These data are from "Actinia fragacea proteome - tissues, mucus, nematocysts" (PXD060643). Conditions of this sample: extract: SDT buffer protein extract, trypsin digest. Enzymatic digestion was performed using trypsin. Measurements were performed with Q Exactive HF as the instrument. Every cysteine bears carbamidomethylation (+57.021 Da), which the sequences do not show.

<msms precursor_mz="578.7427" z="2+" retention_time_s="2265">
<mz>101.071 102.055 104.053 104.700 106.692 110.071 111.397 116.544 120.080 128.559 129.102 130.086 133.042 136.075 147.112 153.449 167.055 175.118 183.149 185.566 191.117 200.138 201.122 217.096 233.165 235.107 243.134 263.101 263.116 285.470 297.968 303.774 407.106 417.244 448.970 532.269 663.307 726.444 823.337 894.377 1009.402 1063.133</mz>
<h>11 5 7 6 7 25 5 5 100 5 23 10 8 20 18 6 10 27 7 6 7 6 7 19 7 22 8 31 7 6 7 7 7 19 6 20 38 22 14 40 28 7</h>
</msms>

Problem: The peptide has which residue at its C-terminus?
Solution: R (arginine).

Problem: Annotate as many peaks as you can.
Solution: y1 175.118, y3 417.244, y4 532.269, y5 663.307, y6 823.337, y7 894.377, y8 1009.402, b2 263.101, a2 235.107, internal IE 243.134, internal CMD 407.106, immonium E 102.055, immonium M 104.053, immonium F 120.080, immonium C(cam) 133.042

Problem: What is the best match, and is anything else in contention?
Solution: FDACMDIER
Probability: 99%